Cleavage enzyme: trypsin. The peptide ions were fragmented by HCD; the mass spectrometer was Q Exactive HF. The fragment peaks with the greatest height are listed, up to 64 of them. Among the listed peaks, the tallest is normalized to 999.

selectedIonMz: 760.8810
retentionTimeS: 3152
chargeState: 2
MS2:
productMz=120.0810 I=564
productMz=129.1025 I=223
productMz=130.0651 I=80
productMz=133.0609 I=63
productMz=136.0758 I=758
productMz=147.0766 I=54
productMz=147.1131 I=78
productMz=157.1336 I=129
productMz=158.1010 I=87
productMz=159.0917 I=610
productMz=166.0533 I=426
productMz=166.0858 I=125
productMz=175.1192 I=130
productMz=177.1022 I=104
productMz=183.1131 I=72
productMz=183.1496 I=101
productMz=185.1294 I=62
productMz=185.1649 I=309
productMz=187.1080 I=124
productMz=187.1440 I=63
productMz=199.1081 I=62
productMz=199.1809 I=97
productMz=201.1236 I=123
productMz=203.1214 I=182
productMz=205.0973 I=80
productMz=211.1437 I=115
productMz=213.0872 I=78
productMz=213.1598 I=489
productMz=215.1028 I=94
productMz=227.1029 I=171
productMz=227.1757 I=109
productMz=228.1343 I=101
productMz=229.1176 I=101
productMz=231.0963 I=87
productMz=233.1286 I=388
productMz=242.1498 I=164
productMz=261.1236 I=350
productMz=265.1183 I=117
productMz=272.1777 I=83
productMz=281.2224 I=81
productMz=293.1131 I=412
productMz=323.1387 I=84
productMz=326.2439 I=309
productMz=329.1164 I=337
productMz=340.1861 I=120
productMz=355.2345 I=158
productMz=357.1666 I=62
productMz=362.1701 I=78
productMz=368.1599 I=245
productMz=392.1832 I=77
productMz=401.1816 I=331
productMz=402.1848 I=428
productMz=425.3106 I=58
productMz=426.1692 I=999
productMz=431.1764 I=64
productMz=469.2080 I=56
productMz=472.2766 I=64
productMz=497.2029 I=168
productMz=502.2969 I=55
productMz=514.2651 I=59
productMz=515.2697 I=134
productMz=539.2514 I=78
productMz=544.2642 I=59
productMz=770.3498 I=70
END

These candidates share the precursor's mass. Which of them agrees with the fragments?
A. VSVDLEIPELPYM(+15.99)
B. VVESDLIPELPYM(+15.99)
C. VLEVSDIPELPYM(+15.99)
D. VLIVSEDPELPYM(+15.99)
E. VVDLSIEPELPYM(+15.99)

The answer is D, VLIVSEDPELPYM(+15.99). A count of matched b and y ions gives 5 for A, 4 for B, 5 for C, 7 for D and 4 for E.

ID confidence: secure
Labelled peaks: {"y3+": 426.1692, "Imm-Y": 136.0758, "b2+": 213.1598, "y1+": 166.0533, "y2+": 329.1164, "b3+": 326.2439, "a2+": 185.1649, "internal PEL": 340.1861, "y2-CH4SO+": 265.1183, "y3-CH4SO+": 362.1701, "y4+": 539.2514, "internal VSED": 431.1764, "b4+": 425.3106}